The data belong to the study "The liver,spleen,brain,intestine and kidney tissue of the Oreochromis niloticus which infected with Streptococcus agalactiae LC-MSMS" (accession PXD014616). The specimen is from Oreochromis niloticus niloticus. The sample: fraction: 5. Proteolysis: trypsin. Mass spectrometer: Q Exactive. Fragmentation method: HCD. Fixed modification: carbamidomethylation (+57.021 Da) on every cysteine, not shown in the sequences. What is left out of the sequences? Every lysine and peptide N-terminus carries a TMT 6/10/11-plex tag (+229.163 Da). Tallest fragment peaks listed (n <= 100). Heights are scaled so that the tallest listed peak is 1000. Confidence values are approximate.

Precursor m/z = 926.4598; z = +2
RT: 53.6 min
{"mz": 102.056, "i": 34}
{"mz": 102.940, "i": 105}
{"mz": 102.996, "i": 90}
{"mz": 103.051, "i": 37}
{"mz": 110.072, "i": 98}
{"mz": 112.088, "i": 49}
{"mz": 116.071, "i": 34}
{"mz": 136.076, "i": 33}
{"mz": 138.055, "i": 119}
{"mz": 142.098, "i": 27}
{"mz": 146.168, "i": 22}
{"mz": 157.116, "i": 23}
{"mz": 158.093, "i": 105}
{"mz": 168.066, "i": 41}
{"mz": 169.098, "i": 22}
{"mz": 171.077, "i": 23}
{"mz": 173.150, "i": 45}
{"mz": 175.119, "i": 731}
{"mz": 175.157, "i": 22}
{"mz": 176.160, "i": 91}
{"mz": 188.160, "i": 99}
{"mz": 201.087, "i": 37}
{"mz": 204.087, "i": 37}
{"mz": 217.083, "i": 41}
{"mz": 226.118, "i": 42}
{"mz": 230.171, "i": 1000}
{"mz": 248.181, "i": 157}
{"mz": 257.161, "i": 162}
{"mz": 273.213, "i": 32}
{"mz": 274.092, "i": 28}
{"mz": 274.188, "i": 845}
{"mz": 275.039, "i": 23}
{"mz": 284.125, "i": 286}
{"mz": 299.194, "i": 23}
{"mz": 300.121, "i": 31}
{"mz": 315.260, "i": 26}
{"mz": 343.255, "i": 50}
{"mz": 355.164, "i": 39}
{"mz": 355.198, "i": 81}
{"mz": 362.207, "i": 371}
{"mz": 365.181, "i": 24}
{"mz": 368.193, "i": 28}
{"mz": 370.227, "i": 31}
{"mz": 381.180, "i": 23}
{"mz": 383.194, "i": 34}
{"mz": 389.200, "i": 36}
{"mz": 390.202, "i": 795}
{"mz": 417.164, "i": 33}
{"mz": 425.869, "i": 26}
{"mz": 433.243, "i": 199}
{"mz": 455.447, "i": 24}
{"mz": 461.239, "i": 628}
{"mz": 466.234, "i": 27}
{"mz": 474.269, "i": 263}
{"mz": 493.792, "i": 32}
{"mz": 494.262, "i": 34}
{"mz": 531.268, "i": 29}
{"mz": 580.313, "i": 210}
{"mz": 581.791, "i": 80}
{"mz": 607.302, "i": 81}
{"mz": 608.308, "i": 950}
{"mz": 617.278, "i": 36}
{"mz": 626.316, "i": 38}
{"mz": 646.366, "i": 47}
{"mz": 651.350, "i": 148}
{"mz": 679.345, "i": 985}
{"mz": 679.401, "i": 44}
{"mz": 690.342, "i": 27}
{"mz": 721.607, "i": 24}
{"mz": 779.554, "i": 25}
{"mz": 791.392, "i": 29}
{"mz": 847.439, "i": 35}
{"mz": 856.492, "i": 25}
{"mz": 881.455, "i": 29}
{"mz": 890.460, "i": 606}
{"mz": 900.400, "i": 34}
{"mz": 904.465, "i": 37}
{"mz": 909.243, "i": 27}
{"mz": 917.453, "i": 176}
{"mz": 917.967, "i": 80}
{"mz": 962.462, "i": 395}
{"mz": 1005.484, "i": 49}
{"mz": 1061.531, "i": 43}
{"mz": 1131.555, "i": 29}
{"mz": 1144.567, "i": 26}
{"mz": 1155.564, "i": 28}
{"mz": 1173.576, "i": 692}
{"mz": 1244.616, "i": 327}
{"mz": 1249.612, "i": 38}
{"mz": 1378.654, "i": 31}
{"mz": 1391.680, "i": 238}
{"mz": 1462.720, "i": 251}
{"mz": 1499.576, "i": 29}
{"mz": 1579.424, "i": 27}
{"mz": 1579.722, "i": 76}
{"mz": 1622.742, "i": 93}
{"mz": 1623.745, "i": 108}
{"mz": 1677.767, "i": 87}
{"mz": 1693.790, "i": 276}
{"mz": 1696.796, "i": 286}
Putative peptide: CAFAPADVTSEAEVR
Assignment confidence: confident, 99%
Mods: only the fixed ones; Molecular formula: C76[13C]4H127N20[15N]O27S; Matched intensity: 76%; Organism: Oreochromis niloticus; Precursor neutral mass: 1850.905 Da; Residues the ladder does not order: P5-A6, A12-E13
Fragment annotation: immonium E = 102.056, immonium R-NH3 = 112.088, y1-NH3+ = 158.093, int. AP = 169.098, y1+ = 175.119, int. EA = 201.087, int. SE = 217.083, whole tag = 230.171, y2-NH3+ = 257.161, y2+ = 274.188, int. PAD = 284.125, int. APAD = 355.164, a1+ = 362.207, int. PADV = 383.194, b1+ = 390.202, int. SEAE = 417.164, a2+ = 433.243, b2+ = 461.239, y4+ = 474.269, a3+ = 580.313, b3+ = 608.308, a4+ = 651.350, b4+ = 679.345, y6+ = 690.342, y7+ = 791.392, b6+ = 847.439, y8+ = 890.460, parent-H2O++ = 917.453, b7+ = 962.462, y9+ = 1005.484, b8+ = 1061.531, b9-H2O+ = 1144.567, y11-H2O+ = 1155.564, y11+ = 1173.576, y12+ = 1244.616, b10+ = 1249.612, b11+ = 1378.654, y13+ = 1391.680, y14+ = 1462.720